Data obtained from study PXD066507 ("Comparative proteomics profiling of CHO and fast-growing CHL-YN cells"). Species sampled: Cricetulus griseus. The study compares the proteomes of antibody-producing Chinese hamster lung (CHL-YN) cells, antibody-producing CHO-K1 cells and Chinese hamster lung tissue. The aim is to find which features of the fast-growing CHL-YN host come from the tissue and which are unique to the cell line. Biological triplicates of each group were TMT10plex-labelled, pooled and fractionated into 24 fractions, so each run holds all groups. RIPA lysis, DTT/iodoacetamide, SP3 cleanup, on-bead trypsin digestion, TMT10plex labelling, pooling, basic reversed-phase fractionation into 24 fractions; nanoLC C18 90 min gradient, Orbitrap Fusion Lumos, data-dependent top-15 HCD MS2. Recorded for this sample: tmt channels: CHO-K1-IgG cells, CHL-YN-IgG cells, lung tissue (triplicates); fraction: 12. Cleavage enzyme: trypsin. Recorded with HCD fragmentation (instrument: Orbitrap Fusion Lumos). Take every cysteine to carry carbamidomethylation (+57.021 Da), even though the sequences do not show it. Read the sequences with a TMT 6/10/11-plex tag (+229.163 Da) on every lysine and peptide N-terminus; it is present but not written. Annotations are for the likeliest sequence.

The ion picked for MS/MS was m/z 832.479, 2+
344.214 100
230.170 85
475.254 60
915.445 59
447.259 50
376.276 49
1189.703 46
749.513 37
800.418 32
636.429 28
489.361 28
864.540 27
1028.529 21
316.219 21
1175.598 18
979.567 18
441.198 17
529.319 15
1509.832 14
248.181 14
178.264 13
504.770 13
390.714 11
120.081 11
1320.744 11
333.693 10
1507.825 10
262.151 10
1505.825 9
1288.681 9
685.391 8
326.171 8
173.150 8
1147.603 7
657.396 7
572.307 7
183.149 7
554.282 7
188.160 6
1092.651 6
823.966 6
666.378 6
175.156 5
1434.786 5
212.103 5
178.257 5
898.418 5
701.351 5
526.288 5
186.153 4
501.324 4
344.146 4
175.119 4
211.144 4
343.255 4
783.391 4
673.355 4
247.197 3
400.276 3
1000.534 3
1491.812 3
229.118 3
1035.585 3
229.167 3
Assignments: 344.214: b1 | 230.170: cleaved tag | 475.254: b2 | 915.445: b6 | 447.259: a2 | 376.276: y1 | 1189.703: y8 | 749.513: y4 | 800.418: b5 | 636.429: y3 | 489.361: y2 | 864.540: y5 | 1028.529: b7 | 316.219: a1 | 1175.598: b8 | 979.567: y6 | 441.198: internal-PIDD | 120.081: immonium F | 1320.744: y9 | 1288.681: b9 | 685.391: b4 | 326.171: internal-PID | 1147.603: a8 | 657.396: a4 | 572.307: b3 | 183.149: internal-PI-CO | 554.282: internal-PIDDL | 1092.651: y7 | 823.966: parent-NH3++ | 898.418: b6-NH3 | 701.351: internal-PIDDLF | 344.146: internal-IDD | 211.144: internal-PI | 783.391: b5-NH3 | 1000.534: a7 | 229.118: internal-ID
Proposed peptides:
- NMPIDDLFLK [99%]
Modified residues: only the fixed ones
Theoretical neutral mass: 1662.9421 Da
Intensity explained: 80%
Protein match: Leucine-rich PPR motif-containing protein, mitochondrial (Lrpprc, G3GV47)
Protein positions: 1346-1355
Species: Cricetulus griseus
Observed mass: 1662.943 Da
Stretches of unproven order: none